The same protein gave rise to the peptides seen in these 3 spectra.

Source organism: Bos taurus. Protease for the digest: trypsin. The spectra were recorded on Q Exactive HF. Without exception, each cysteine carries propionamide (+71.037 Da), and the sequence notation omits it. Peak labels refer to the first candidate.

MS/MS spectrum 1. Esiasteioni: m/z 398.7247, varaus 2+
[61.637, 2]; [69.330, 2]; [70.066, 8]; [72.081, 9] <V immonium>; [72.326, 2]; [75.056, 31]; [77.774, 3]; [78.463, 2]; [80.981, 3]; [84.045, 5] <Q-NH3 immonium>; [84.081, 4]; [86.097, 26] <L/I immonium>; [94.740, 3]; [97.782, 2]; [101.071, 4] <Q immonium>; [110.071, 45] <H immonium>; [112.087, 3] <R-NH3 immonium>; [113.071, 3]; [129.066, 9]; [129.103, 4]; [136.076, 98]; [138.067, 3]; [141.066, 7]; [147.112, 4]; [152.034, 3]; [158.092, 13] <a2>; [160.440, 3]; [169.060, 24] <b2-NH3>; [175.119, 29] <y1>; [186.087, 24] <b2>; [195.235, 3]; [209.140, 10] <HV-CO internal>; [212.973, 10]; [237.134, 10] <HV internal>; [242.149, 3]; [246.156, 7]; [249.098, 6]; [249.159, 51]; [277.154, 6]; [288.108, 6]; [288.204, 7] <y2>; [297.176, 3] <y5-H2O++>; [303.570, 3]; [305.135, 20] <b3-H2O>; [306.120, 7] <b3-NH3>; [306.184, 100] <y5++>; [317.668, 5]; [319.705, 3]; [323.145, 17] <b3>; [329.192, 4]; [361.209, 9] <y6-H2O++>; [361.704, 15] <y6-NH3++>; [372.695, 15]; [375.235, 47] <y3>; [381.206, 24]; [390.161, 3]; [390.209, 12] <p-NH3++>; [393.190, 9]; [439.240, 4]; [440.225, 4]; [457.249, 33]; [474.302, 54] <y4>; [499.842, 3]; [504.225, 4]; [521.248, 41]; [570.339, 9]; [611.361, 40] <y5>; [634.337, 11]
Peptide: GQHVSLR (98%)

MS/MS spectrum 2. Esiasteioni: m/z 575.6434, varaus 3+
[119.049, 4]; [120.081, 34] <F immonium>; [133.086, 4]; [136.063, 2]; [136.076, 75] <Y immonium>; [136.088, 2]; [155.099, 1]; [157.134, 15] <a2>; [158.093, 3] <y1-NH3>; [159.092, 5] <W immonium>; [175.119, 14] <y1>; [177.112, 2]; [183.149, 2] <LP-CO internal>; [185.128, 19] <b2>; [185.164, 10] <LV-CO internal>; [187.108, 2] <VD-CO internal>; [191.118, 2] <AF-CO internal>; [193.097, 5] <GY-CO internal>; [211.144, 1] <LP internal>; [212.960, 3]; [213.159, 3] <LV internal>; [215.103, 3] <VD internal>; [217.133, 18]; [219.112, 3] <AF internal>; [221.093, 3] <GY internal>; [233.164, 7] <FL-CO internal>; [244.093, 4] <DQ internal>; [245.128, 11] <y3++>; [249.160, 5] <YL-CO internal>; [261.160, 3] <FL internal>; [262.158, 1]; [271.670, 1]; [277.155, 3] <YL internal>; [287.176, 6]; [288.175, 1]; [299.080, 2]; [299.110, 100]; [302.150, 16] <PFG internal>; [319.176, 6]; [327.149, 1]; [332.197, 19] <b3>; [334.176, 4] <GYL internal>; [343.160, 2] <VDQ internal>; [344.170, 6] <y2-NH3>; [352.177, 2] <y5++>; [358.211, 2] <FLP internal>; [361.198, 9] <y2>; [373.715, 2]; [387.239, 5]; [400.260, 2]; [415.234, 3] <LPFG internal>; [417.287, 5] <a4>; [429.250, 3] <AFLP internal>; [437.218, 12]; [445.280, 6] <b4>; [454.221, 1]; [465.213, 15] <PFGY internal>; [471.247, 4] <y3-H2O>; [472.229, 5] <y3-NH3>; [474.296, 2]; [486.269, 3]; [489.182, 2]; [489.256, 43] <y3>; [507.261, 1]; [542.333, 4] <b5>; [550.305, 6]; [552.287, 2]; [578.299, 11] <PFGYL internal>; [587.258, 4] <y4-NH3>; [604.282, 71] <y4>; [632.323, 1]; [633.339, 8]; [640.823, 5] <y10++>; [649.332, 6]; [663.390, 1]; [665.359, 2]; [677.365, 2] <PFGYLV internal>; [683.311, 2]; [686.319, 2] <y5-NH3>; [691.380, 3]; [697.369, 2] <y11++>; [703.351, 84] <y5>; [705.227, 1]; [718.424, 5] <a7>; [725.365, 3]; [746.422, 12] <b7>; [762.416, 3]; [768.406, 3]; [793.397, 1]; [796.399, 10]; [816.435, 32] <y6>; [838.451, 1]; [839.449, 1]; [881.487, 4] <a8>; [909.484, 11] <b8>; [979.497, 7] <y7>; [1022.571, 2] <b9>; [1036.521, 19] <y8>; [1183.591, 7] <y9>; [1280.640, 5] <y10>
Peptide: IAFLPFGYLVDQWR (99%)

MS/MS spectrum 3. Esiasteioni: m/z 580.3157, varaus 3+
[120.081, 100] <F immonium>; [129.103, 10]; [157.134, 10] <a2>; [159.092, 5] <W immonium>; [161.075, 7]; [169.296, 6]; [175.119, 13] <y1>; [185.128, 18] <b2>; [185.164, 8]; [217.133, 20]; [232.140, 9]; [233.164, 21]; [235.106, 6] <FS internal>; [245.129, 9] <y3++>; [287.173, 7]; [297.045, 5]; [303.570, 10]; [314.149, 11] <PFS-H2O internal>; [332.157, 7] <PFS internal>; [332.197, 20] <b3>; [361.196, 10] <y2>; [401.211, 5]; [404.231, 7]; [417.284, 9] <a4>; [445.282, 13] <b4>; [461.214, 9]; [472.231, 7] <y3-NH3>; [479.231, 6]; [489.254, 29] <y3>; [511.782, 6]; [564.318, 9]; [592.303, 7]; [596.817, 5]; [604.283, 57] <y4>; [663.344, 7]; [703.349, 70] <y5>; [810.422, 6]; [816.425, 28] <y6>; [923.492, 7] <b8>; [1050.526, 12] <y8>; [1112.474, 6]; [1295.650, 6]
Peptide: IAFIPFSFLVDQWR (99%)

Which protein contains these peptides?
Angiotensin-converting enzyme (ACE, P12820).

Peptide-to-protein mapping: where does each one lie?
GQHVSLR (403-409), IAFLPFGYLVDQWR (462-475), IAFIPFSFLVDQWR (1060-1073).

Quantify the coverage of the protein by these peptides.
Residues covered: 35; residues in the protein: 1306; coverage: 3%.